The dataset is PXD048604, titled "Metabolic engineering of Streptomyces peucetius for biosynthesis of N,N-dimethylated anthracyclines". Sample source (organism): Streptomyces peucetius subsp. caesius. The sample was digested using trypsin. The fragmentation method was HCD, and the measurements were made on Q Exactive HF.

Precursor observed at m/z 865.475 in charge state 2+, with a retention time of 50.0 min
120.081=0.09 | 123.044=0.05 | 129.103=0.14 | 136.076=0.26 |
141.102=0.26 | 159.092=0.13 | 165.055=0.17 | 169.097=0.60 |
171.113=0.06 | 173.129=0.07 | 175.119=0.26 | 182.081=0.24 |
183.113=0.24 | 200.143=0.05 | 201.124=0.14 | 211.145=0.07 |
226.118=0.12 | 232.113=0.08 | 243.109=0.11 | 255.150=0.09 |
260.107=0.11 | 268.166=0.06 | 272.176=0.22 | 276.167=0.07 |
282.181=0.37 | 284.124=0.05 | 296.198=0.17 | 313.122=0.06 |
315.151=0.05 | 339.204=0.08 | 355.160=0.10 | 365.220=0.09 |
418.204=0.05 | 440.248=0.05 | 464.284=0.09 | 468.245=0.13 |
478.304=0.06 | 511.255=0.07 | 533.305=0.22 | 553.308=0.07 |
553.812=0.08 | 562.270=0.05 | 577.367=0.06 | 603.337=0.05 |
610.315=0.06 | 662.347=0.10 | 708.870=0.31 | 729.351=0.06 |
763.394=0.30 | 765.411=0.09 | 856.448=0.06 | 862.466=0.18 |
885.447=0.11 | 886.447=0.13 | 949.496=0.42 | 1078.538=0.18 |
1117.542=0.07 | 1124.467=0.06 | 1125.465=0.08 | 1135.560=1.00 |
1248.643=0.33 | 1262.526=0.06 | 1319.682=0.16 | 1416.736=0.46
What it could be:
* VTLPALGESVTEGTVTR, 0.99
Molecular formula: C74H128N20O27 | Monoisotopic mass: 1728.9258 Da | Matched intensity: 66% | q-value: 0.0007 | Source protein: Dihydrolipoamide acetyltransferase component of pyruvate dehydrogenase complex (sucB, A0ABY6I6W8) | Position in protein: 5-21 | Species: Streptomyces peucetius | Measured neutral mass: 1728.935 Da | Stretches of unproven order: V1-T2, G13-V15
Ions assigned:
120.081=0.09 <?> | 123.044=0.05 <?> | 129.103=0.14 <?> | 136.076=0.26 <?> |
141.102=0.26 <PA-CO internal> | 159.092=0.13 <?> | 165.055=0.17 <?> | 169.097=0.60 <PA internal> |
171.113=0.06 <LG internal> | 173.129=0.07 <a2> | 175.119=0.26 <y1> | 182.081=0.24 <?> |
183.113=0.24 <b2-H2O> | 200.143=0.05 <?> | 201.124=0.14 <b2> | 211.145=0.07 <LP internal> |
226.118=0.12 <?> | 232.113=0.08 <?> | 243.109=0.11 <?> | 255.150=0.09 <?> |
260.107=0.11 <?> | 268.166=0.06 <?> | 272.176=0.22 <?> | 276.167=0.07 <y2> |
282.181=0.37 <LPA internal> | 284.124=0.05 <?> | 296.198=0.17 <b3-H2O> | 313.122=0.06 <?> |
315.151=0.05 <?> | 339.204=0.08 <PALG internal> | 355.160=0.10 <?> | 365.220=0.09 <?> |
418.204=0.05 <?> | 440.248=0.05 <?> | 464.284=0.09 <b5-H2O> | 468.245=0.13 <PALGE internal> |
478.304=0.06 <?> | 511.255=0.07 <?> | 533.305=0.22 <y5> | 553.308=0.07 <?> |
553.812=0.08 <?> | 562.270=0.05 <?> | 577.367=0.06 <b6-H2O> | 603.337=0.05 <?> |
610.315=0.06 <?> | 662.347=0.10 <y6> | 708.870=0.31 <y14²⁺> | 729.351=0.06 <?> |
763.394=0.30 <y7> | 765.411=0.09 <y15²⁺> | 856.448=0.06 <?> | 862.466=0.18 <y8> |
885.447=0.11 <?> | 886.447=0.13 <?> | 949.496=0.42 <y9> | 1078.538=0.18 <y10> |
1117.542=0.07 <y11-H2O> | 1124.467=0.06 <?> | 1125.465=0.08 <?> | 1135.560=1.00 <y11> |
1248.643=0.33 <y12> | 1262.526=0.06 <?> | 1319.682=0.16 <y13> | 1416.736=0.46 <y14>